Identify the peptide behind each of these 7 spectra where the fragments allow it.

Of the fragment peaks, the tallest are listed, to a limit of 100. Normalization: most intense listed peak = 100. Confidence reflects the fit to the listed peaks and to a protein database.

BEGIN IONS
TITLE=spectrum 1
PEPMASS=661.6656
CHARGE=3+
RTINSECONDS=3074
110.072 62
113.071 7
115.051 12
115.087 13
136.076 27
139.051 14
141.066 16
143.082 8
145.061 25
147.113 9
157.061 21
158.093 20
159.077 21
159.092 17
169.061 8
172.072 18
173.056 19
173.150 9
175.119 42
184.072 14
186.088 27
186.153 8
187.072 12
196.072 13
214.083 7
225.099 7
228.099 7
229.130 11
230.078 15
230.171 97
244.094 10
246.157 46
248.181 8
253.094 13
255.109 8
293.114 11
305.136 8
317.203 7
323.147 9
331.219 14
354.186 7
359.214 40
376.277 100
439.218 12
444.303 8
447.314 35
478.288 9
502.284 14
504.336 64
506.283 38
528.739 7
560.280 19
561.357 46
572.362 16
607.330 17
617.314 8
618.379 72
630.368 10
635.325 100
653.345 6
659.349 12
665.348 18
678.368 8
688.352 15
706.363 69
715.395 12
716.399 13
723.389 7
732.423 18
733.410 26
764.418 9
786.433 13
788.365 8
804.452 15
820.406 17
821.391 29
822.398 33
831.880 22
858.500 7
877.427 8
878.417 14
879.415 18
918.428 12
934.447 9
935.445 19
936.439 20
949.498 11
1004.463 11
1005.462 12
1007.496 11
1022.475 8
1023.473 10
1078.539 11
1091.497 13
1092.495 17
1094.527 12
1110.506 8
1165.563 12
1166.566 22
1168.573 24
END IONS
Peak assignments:
m/z 376.277: y1
m/z 447.314: y2
m/z 504.336: y3
m/z 561.357: y4
m/z 618.379: y5
m/z 733.410: y6
m/z 359.214: b1
m/z 506.283: b2
m/z 635.325: b3
m/z 706.363: b4
m/z 820.406: b5
m/z 877.427: b6
m/z 934.447: b7
m/z 617.314: b3-H2O
m/z 688.352: b4-H2O
m/z 1004.463: b8-NH3
m/z 1091.497: b9-NH3
m/z 331.219: a1
m/z 478.288: a2
m/z 607.330: a3
m/z 678.368: a4
m/z 172.072: int. GGG
m/z 186.088: int. GGA
m/z 230.078: int. N[Deamidated]GG
m/z 244.094: int. AN[Deamidated]G
m/z 230.171: tag ion
m/z 1005.462: b8-NH3 iso1
Call: [TMT6plex]-EFEANGGSSAAN[Deamidated]GGGAK[TMT6plex], 0.35; or [TMT6plex]-EFEAN[Deamidated]GGSSAANGGGAK[TMT6plex], 0.30; or something else, 0.35
Observed mass: 1981.975 Da

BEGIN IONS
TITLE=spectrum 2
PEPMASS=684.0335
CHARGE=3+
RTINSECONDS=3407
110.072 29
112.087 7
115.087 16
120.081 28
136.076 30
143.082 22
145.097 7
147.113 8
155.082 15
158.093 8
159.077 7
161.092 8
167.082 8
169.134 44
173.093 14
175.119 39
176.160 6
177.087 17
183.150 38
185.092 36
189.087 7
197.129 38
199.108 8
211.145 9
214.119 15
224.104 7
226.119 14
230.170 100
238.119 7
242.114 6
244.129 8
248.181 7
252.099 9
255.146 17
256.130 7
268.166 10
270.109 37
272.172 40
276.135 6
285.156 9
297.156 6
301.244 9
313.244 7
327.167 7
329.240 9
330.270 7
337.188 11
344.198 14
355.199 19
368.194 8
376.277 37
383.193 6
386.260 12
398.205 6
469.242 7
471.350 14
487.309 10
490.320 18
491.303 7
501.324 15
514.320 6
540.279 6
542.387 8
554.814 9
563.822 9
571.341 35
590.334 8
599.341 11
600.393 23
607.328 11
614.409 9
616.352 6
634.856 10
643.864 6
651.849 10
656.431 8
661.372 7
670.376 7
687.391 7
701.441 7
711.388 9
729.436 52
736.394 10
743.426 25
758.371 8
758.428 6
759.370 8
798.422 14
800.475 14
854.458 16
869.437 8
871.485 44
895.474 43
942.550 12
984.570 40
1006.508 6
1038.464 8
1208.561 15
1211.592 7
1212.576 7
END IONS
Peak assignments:
m/z 177.087: y2
m/z 471.350: b2
m/z 600.393: b3
m/z 729.436: b4
m/z 800.475: b5
m/z 942.550: b7
m/z 643.864: b11²⁺
m/z 159.077: y2-H2O
m/z 563.822: b9-H2O²⁺
m/z 599.341: b10-H2O²⁺
m/z 634.856: b11-H2O²⁺
m/z 670.376: b12-H2O²⁺
m/z 701.441: a4
m/z 230.170: tag ion
Call: LK[TMT6plex]EEAAATTAAAAAATTTSA, 0.85; or something else, 0.15
Observed mass: 2049.079 Da
Residues whose order the peaks leave open: L1-K2, T8-A11, A12-T18, S19-A20

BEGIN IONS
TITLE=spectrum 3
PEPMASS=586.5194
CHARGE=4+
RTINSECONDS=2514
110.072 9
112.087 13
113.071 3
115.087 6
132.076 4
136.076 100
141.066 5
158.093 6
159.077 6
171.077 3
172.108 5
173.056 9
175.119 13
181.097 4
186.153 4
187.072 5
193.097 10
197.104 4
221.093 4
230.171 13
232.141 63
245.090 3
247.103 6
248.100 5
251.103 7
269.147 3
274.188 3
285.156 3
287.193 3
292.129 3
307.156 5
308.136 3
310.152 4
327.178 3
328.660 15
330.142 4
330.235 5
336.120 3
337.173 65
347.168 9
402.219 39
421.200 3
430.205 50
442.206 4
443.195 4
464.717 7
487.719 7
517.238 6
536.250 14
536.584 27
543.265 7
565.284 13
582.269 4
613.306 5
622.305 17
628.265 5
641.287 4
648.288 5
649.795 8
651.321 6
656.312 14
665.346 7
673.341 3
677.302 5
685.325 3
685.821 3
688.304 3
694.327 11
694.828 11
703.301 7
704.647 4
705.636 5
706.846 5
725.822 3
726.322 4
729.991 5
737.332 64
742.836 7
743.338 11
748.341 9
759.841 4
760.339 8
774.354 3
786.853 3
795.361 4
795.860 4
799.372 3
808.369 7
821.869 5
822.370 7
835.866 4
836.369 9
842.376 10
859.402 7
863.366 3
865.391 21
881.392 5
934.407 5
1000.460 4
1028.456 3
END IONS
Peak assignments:
m/z 175.119: y1
m/z 232.141: y2
m/z 347.168: y3
m/z 673.341: y6
m/z 337.173: y6²⁺
m/z 859.402: y8
m/z 430.205: y8²⁺
m/z 487.719: y9²⁺
m/z 536.250: y15³⁺
m/z 287.193: b1
m/z 402.219: b2
m/z 565.284: b3
m/z 622.305: b4
m/z 737.332: b5
m/z 808.369: b6
m/z 865.391: b7
m/z 1028.456: b8
m/z 685.325: b11²⁺
m/z 742.836: b12²⁺
m/z 835.866: b14²⁺
m/z 704.647: b18³⁺
m/z 158.093: y1-NH3
m/z 330.142: y3-NH3
m/z 543.265: y5-NH3
m/z 656.312: y6-NH3
m/z 328.660: y6-NH3²⁺
m/z 842.376: y8-NH3
m/z 421.200: y8-H2O²⁺
m/z 649.795: y12-NH3²⁺
m/z 759.841: y14-NH3²⁺
m/z 795.361: y15-NH3²⁺
m/z 1000.460: a8
m/z 582.269: precursor-NH3⁴⁺
m/z 159.077: int. DA-CO
m/z 171.077: int. P[Oxidation]G
m/z 173.056: int. GD
m/z 187.072: int. DA
m/z 193.097: int. YG-CO
m/z 221.093: int. YG
m/z 292.129: int. YQ
m/z 327.178: int. P[Oxidation]GR
m/z 336.120: int. DYG
m/z 442.206: int. P[Oxidation]GRD
m/z 112.087: imm(R-NH3)
m/z 136.076: imm(Y)
m/z 230.171: tag ion
m/z 685.821: b11²⁺ iso1
m/z 743.338: b12²⁺ iso1
m/z 760.339: y14-NH3²⁺ iso1
m/z 795.860: y15-NH3²⁺ iso1
Call: [TMT6plex]-GDYGDAGYQGRDGEP[Oxidation]GRDGR, 0.75; or something else, 0.25
Observed mass: 2342.048 Da

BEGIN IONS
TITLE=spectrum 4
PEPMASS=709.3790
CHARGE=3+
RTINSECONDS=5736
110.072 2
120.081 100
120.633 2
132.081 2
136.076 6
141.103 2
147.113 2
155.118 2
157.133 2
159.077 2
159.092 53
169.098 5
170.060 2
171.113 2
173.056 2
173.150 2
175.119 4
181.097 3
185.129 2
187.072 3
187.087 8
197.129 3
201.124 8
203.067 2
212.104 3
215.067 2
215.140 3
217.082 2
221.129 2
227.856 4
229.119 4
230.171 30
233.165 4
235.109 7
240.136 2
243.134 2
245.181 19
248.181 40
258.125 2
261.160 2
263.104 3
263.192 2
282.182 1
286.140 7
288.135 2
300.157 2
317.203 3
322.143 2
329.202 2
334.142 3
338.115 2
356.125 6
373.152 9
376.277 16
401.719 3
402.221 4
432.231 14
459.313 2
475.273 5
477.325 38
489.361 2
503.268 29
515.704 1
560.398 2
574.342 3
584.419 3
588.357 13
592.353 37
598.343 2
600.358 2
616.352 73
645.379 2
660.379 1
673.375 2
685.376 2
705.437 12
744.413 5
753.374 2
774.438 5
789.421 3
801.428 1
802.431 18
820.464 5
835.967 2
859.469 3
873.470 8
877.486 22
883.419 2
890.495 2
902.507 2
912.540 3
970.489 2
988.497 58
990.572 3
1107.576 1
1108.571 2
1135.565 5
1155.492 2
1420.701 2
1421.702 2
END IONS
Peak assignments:
m/z 376.277: y1
m/z 477.325: y2
m/z 592.353: y3
m/z 705.437: y4
m/z 820.464: y5
m/z 877.486: y6
m/z 990.572: y7
m/z 317.203: b1
m/z 432.231: b2
m/z 503.268: b3
m/z 616.352: b4
m/z 802.431: b5
m/z 873.470: b6
m/z 988.497: b7
m/z 1135.565: b8
m/z 1420.701: b11
m/z 459.313: y2-H2O
m/z 574.342: y3-H2O
m/z 402.221: y5-NH3²⁺
m/z 859.469: y6-H2O
m/z 598.343: b4-H2O
m/z 970.489: b7-H2O
m/z 475.273: a3
m/z 588.357: a4
m/z 774.438: a5
m/z 1107.576: a8
m/z 157.133: int. AL-CO
m/z 159.077: int. DA-CO
m/z 171.113: int. LG
m/z 173.056: int. GD
m/z 185.129: int. AL
m/z 187.072: int. DA
m/z 201.124: int. DI-CO
m/z 217.082: int. DT
m/z 229.119: int. DI
m/z 233.165: int. FL-CO
m/z 235.109: int. DF-CO
m/z 258.125: int. WA
m/z 261.160: int. FL
m/z 263.104: int. DF
m/z 286.140: int. LGD
m/z 300.157: int. DAL
m/z 334.142: int. ADF
m/z 373.152: int. WAD
m/z 120.081: imm(F)
m/z 159.092: imm(W)
m/z 230.171: tag ion
m/z 1108.571: a8 iso1
m/z 1421.702: b11 iso1
Call: [TMT6plex]-SDALWADFLGDIDTK[TMT6plex] at M+1, 0.99
Species: Drosophila melanogaster
Observed mass: 2125.115 Da (M+1 peak)
Residues whose order the peaks leave open: none

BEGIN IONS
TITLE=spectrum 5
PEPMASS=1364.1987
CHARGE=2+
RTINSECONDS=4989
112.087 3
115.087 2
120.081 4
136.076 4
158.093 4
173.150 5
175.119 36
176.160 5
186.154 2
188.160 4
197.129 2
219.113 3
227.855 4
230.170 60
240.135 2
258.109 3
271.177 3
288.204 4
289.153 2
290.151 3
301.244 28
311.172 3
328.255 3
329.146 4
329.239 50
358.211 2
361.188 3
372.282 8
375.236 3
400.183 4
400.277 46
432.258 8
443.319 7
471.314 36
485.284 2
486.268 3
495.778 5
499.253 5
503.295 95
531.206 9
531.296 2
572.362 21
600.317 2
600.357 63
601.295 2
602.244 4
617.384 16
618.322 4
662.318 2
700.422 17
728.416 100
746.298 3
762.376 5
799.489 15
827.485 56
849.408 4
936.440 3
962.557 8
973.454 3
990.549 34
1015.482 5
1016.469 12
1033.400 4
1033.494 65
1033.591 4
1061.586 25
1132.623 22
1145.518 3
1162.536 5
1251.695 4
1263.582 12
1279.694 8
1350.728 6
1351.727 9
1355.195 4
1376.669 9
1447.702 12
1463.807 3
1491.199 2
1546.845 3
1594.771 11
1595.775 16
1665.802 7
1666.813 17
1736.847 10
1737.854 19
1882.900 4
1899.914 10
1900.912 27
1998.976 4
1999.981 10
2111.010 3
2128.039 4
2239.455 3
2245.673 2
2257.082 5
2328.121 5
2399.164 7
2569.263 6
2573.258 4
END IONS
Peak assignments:
m/z 175.119: y1
m/z 288.204: y2
m/z 375.236: y3
m/z 432.258: y4
m/z 503.295: y5
m/z 618.322: y6
m/z 762.376: y8
m/z 849.408: y9
m/z 936.440: y10
m/z 1033.494: y11
m/z 1162.536: y12
m/z 1263.582: y13
m/z 1376.669: y14
m/z 1447.702: y15
m/z 1594.771: y16
m/z 1665.802: y17
m/z 1736.847: y18
m/z 1899.914: y19
m/z 1998.976: y20
m/z 329.239: b1
m/z 400.277: b2
m/z 471.314: b3
m/z 600.357: b4
m/z 728.416: b5
m/z 827.485: b6
m/z 990.549: b7
m/z 1061.586: b8
m/z 1132.623: b9
m/z 1279.694: b10
m/z 1350.728: b11
m/z 1463.807: b12
m/z 158.093: y1-NH3
m/z 271.177: y2-NH3
m/z 358.211: y3-NH3
m/z 485.284: y5-H2O
m/z 486.268: y5-NH3
m/z 600.317: y6-H2O
m/z 601.295: y6-NH3
m/z 1015.482: y11-H2O
m/z 1016.469: y11-NH3
m/z 1145.518: y12-NH3
m/z 1882.900: y19-NH3
m/z 1546.845: b13-H2O
m/z 301.244: a1
m/z 372.282: a2
m/z 443.319: a3
m/z 572.362: a4
m/z 700.422: a5
m/z 799.489: a6
m/z 962.557: a7
m/z 1033.591: a8
m/z 1251.695: a10
m/z 1355.195: precursor-NH3²⁺
m/z 219.113: int. AF
m/z 258.109: int. EQ
m/z 290.151: int. AAF
m/z 329.146: int. AEQ
m/z 361.188: int. AAFA
m/z 400.183: int. AAEQ
m/z 531.206: int. PSSGSD
m/z 112.087: imm(R-NH3)
m/z 120.081: imm(F)
m/z 136.076: imm(Y)
m/z 230.170: tag ion
m/z 1351.727: b11 iso1
m/z 1595.775: y16 iso1
m/z 1666.813: y17 iso1
m/z 1737.854: y18 iso1
m/z 1900.912: y19 iso1
m/z 1999.981: y20 iso1
Call: [TMT6plex]-VAAEQVYAAFALTEPSSGSDAGSIR at M+1, 0.99
Observed mass: 2726.383 Da (M+1 peak)
Residues whose order the peaks leave open: G18-S19

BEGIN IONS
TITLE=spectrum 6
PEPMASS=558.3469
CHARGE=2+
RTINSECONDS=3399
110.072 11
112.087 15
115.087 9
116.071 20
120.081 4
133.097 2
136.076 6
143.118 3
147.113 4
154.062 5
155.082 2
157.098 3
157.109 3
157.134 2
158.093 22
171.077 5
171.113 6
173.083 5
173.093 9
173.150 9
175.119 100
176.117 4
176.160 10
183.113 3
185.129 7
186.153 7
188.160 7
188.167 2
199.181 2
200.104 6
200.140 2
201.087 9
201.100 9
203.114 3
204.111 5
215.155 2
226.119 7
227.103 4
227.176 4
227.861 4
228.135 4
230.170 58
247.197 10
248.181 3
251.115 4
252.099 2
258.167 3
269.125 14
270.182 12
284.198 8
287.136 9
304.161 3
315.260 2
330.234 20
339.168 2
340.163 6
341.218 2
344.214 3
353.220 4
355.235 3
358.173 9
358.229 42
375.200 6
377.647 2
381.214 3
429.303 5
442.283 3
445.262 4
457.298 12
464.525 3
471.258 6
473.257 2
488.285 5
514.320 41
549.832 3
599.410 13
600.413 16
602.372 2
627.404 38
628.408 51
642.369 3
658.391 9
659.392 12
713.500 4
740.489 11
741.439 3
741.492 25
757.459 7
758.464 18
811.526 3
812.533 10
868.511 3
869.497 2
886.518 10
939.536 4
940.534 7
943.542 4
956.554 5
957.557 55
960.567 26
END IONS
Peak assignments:
m/z 175.119: y1
m/z 304.161: y2
m/z 375.200: y3
m/z 488.285: y4
m/z 658.391: y6
m/z 757.459: y7
m/z 358.229: b1
m/z 457.298: b2
m/z 514.320: b3
m/z 627.404: b4
m/z 740.489: b5
m/z 811.526: b6
m/z 157.109: y1-H2O
m/z 158.093: y1-NH3
m/z 287.136: y2-NH3
m/z 358.173: y3-NH3
m/z 471.258: y4-NH3
m/z 330.234: a1
m/z 429.303: a2
m/z 599.410: a4
m/z 270.182: int. VGL
m/z 284.198: int. GLL
m/z 355.235: int. GLLA
m/z 112.087: imm(R-NH3)
m/z 230.170: tag ion
m/z 600.413: a4 iso1
m/z 628.408: b4 iso1
m/z 659.392: y6 iso1
m/z 741.492: b5 iso1
m/z 758.464: y7 iso1
m/z 812.533: b6 iso1
Call: [TMT6plex]-QVGLLAER at M+1, 0.99
Species: Drosophila melanogaster
Observed mass: 1114.679 Da (M+1 peak)
Residues whose order the peaks leave open: none

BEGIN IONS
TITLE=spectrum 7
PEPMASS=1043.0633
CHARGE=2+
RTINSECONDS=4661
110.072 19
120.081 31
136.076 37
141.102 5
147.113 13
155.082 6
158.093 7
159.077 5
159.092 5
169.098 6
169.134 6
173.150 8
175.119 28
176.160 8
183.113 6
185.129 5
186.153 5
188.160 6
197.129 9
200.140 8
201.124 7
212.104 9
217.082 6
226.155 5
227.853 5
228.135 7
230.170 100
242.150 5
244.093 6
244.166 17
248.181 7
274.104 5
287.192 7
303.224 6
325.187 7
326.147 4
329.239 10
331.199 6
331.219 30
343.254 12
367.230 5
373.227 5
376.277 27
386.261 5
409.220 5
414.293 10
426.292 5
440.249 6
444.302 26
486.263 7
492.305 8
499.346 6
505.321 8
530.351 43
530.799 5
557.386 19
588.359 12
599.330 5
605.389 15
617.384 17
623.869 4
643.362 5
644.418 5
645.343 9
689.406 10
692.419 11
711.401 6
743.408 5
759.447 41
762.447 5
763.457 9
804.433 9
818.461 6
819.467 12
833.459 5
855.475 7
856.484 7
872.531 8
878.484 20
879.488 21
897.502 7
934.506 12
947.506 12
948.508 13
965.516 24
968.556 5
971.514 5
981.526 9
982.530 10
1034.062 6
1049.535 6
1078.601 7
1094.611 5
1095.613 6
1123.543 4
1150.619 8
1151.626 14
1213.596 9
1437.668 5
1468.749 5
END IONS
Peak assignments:
m/z 376.277: y1
m/z 530.351: y3
m/z 617.384: y4
m/z 833.459: y6
m/z 934.506: y7
m/z 1049.535: y8
m/z 331.219: b1
m/z 444.302: b2
m/z 557.386: b3
m/z 644.418: b4
m/z 759.447: b5
m/z 872.531: b6
m/z 1150.619: b8
m/z 426.292: b2-H2O
m/z 303.224: a1
m/z 136.076: imm(Y)
m/z 230.170: tag ion
m/z 1151.626: b8 iso1
Call: [TMT6plex]-TLLSDIYDTSESPGK[TMT6plex] at M+1, 0.99
Observed mass: 2084.112 Da (M+1 peak)
Residues whose order the peaks leave open: S10-E11, P13-G14

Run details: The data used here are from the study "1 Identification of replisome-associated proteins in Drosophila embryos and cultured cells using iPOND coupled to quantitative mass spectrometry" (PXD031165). Sample source (organism): Drosophila melanogaster. iPOND (isolation of proteins on nascent DNA) coupled to TMT quantitative proteomics was used to identify replication fork-associated proteins in post-MZT Drosophila embryos and cultured S2 cells. EdU pulse-labelled samples were compared with thymidine chase controls across biological replicates multiplexed in one TMT experiment per system. The sample: extract: iPOND streptavidin pull-down of EdU-labelled nascent chromatin; multiplexed conditions: EdU pulse and thymidine chase replicates. The enzyme used for digestion was trypsin. The peptide ions were fragmented by HCD.